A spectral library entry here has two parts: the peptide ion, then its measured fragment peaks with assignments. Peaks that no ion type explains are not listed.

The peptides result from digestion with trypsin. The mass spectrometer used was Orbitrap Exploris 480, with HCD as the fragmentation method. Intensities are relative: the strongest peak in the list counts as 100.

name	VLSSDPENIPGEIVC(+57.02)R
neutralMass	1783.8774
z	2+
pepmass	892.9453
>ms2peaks
(175.119, 4) y1
(185.165, 19) a2
(213.159, 19) b2
(227.102, 3) internal PE
(290.098, 4) internal SSD
(300.192, 5) b3
(335.149, 4) y2
(341.145, 8) internal PEN
(403.181, 3) internal LSSD
(434.218, 5) y3
(454.229, 8) internal PENI
(484.238, 4) b5-H2O
(502.250, 8) b5
(547.303, 4) y4
(642.324, 10) y11(2+)
(733.365, 4) y6
(825.364, 3) b8-NH3
(830.418, 100) y7
(842.386, 5) b8
(884.440, 3) precursor-NH3(2+)
(938.451, 4) b9-NH3
(943.501, 9) y8
(955.472, 11) b9
(1057.546, 8) y9
(1186.587, 3) y10
(1283.640, 38) y11
(1398.672, 4) y12
(1485.705, 3) y13
(1572.734, 6) y14
//
ID confidence: confident